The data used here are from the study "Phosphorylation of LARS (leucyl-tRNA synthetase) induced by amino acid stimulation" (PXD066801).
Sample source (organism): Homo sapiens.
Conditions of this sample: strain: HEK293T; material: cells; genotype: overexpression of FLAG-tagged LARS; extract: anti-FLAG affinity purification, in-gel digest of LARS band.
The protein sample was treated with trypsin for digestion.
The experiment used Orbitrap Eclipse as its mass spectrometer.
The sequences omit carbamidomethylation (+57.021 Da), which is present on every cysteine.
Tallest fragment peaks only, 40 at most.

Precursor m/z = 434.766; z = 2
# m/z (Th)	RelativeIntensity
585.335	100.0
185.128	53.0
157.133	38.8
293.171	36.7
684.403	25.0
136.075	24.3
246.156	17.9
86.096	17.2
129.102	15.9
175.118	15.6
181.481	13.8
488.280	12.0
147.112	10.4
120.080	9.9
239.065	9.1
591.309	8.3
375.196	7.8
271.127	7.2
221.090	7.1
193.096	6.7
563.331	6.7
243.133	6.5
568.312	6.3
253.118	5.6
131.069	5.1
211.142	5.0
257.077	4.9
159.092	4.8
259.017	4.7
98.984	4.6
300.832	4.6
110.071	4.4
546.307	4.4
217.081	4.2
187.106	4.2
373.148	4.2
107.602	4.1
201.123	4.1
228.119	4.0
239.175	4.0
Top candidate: AIVPLEAR
Reliability: 0.99
Runners-up: none in contention
PTMs: none
Molecular formula: C39H69N11O11
Bond coverage: 6 of 7
Protein match: Transcription elongation regulator 1 (TCERG1, O14776)
Protein positions: 655-662
Order not shown by the fragments: A1-I2
Peak assignments:
175.118 → y1+
246.156 → y2+
375.196 → y3+
488.280 → y4+
585.335 → y5+
293.171 → y5++
684.403 → y6+
185.128 → b2+
568.312 → y5-NH3+
157.133 → a2+
211.142 → int(PL)
243.133 → int(LE)
86.096 → L/I immonium